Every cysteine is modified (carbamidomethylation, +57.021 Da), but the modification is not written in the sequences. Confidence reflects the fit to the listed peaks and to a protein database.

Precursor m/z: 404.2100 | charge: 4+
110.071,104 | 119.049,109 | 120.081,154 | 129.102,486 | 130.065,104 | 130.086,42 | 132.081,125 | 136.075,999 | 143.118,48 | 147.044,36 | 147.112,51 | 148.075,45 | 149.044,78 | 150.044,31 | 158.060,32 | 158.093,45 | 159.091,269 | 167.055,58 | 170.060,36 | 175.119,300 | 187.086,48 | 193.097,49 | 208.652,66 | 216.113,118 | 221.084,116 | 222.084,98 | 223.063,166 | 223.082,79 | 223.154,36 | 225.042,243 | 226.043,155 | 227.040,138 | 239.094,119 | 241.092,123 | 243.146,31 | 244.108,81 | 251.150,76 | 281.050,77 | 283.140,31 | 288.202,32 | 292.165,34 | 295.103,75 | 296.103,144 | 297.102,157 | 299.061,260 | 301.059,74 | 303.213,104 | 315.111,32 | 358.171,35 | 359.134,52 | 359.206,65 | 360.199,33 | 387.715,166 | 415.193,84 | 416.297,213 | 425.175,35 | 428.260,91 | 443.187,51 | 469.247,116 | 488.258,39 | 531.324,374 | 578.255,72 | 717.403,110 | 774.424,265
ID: YKGN[Deamidated]GGVYGWDLKR
Confidence: 85%
Calculated mass: 1612.7998 Da | Precursor error: +6.9 ppm | Precursor neutral mass: 1612.811 Da
Fragment annotation:
175.119	y1
303.213	y2
416.297	y3
208.652	y3^2
531.324	y4
717.403	y5
359.206	y5^2
774.424	y6
387.715	y6^2
469.247	y7^2
292.165	b2
578.255	b6
158.093	y1-17
216.113	internal GW-28
244.108	internal GW
358.171	internal KGN[Deamidated]G
359.134	internal GWD
136.075	Imm-Y
159.091	Imm-W

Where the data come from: organism=Homo sapiens. Recorded for this sample: material: primary fibroblasts; treatment: untreated control; extract: cytoplasmic fraction; method: LC-MS/MS data-dependent, Q Exactive, label-free. The digestion used trypsin. Dissociation method: HCD.